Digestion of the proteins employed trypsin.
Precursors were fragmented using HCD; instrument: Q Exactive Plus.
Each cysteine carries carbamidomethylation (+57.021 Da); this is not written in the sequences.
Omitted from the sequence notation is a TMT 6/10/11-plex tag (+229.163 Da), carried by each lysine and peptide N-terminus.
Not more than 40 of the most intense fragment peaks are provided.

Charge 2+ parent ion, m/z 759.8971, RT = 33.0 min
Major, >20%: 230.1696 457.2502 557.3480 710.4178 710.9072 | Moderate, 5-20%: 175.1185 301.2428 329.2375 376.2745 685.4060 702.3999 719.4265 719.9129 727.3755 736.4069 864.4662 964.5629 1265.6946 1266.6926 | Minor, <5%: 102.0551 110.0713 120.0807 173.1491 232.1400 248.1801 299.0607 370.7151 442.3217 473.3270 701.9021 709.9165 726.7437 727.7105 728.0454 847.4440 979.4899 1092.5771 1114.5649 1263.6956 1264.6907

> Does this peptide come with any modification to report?
Yes, it is modified: phosphorylation on S7.

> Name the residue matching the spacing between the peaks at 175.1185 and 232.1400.
The spacing comes out at 57.0215. That corresponds to glycine (G), residue mass 57.0215.

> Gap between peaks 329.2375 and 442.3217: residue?
Gap 113.0842: leucine or isoleucine (L/I), residue mass 113.0841.

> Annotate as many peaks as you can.
710.9072 -> precursor-H3PO4++, 457.2502 -> y5, 557.3480 -> b3, 230.1696 -> whole tag, 964.5629 -> b7-H3PO4, 864.4662 -> y9-H3PO4, 329.2375 -> b1, 685.4060 -> b4, 175.1185 -> y1, 301.2428 -> a1, 736.4069 -> y8-H3PO4, 1092.5771 -> y11-H3PO4, 442.3217 -> b2, 232.1400 -> y2, 979.4899 -> y10-H3PO4

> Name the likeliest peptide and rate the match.
VLDQPLS(ph)PGAGR [0.99]

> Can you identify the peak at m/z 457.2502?
The peak at m/z 457.2502 is assigned to y5, which represents the last 5 residues (PGAGR), charge 1+.